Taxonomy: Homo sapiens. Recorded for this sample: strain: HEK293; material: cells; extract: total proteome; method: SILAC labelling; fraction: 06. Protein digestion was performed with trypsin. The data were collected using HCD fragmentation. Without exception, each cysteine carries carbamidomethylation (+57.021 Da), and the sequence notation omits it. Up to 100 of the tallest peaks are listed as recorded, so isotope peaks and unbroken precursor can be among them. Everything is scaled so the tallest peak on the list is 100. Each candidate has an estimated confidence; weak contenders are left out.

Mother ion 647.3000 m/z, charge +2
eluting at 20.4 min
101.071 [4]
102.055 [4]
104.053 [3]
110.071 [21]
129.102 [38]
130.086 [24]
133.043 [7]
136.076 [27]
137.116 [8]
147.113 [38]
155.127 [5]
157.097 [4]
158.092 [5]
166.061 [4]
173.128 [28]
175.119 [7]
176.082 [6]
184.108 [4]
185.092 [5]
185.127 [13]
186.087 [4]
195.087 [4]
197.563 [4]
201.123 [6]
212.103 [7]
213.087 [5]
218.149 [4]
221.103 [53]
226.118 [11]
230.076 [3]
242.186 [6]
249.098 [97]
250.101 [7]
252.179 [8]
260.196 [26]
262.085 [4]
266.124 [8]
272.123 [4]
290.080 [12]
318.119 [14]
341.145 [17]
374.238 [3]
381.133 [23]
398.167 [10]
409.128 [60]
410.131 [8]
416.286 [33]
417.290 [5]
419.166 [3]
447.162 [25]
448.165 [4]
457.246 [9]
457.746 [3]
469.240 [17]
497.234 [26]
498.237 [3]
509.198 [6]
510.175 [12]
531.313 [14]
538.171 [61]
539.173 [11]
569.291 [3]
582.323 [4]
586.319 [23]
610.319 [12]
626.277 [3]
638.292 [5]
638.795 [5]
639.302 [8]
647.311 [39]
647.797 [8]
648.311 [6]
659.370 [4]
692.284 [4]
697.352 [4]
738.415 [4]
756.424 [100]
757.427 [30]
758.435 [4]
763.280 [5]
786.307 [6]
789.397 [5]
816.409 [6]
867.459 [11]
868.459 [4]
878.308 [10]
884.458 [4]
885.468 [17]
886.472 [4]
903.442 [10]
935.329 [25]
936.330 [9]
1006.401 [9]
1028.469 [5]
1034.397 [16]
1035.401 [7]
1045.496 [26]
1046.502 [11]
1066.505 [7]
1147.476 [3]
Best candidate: (-17.03)-QHCEPQDGVIK - secure, 99%
Molecular formula: C54H84N16O19S
Order taken from the database: Q1-H2
Fragment assignments: [(101.071, "imm Q"), (102.055, "imm E"), (110.071, "imm H"), (129.102, "y1-18"), (130.086, "y1-17"), (133.043, "imm C(cam)"), (147.113, "y1"), (157.097, "internal GV"), (221.103, "a2"), (226.118, "internal PQ"), (242.186, "y2-18"), (249.098, "b2"), (250.101, "b2 isotope"), (260.196, "y2"), (262.085, "internal CE-28"), (272.123, "internal DGV"), (290.080, "internal CE"), (341.145, "internal PQD"), (381.133, "a3"), (398.167, "internal PQDG"), (409.128, "b3"), (410.131, "b3 isotope"), (416.286, "y4"), (417.290, "y4 isotope"), (497.234, "internal PQDGV"), (498.237, "internal PQDGV isotope"), (510.175, "a4"), (531.313, "y5"), (538.171, "b4"), (539.173, "b4 isotope"), (610.319, "internal PQDGVI"), (638.292, "parent-18^2+"), (638.795, "parent-18^2+ isotope"), (659.370, "y6"), (738.415, "y7-18"), (756.424, "y7"), (757.427, "y7 isotope"), (758.435, "y7 2nd isotope"), (763.280, "b6"), (867.459, "y8-18"), (868.459, "y8-18 isotope"), (878.308, "b7"), (885.468, "y8"), (886.472, "y8 isotope"), (935.329, "b8"), (936.330, "b8 isotope"), (1006.401, "a9"), (1028.469, "y9-17"), (1034.397, "b9"), (1035.401, "b9 isotope"), (1045.496, "y9"), (1046.502, "y9 isotope"), (1147.476, "b10")]